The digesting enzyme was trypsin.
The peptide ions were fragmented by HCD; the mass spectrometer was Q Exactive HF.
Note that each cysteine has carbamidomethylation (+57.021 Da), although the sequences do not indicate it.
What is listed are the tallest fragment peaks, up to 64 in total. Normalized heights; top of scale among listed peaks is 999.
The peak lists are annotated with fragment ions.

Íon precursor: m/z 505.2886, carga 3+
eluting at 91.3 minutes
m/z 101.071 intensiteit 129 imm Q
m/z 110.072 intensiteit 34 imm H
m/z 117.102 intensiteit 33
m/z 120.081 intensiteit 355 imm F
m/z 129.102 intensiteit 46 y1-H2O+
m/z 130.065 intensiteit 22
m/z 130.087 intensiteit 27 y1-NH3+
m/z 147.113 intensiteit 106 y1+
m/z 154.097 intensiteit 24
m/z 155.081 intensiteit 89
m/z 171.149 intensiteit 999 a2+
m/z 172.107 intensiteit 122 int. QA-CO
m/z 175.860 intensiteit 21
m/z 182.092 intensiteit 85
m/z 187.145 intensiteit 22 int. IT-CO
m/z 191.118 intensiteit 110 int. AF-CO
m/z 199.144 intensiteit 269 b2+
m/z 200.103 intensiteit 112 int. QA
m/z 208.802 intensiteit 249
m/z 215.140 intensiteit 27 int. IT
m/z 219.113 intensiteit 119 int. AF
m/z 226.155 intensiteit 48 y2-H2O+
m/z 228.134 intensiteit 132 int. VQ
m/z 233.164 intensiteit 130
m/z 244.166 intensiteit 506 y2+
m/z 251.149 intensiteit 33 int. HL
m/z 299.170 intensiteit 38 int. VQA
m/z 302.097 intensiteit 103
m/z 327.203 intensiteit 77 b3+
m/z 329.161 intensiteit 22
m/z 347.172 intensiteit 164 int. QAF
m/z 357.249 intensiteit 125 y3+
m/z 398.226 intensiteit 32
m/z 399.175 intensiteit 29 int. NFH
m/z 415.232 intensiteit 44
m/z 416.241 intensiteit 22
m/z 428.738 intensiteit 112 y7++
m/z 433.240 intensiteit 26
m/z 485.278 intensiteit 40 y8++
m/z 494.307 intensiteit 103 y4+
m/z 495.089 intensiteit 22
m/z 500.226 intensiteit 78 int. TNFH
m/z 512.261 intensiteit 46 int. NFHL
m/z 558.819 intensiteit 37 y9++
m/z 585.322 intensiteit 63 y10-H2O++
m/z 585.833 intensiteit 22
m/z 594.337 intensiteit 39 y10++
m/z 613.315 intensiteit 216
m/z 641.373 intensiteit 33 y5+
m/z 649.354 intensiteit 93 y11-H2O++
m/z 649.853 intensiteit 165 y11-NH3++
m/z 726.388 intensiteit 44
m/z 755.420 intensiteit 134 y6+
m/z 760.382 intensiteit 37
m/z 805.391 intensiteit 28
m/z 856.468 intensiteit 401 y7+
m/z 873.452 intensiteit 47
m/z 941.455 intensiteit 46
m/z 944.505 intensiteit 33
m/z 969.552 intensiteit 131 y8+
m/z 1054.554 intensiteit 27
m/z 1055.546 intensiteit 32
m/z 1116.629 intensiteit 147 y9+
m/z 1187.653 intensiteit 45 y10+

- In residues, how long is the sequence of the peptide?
  Its length is 13 residues.

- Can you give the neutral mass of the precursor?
  1512.844 Da; that is (m/z − 1.00728) times 3.

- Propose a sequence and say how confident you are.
  #1 VVQAFITNFHLPK, probability 99%

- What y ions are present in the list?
  y1, y2, y3, y4, y5, y6, y7, y8, y9 and y10.

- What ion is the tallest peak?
  The peak at m/z 171.149 is a2+: the first 2 residues (VV), charge 1+, minus CO.

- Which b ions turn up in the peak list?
  b2 and b3.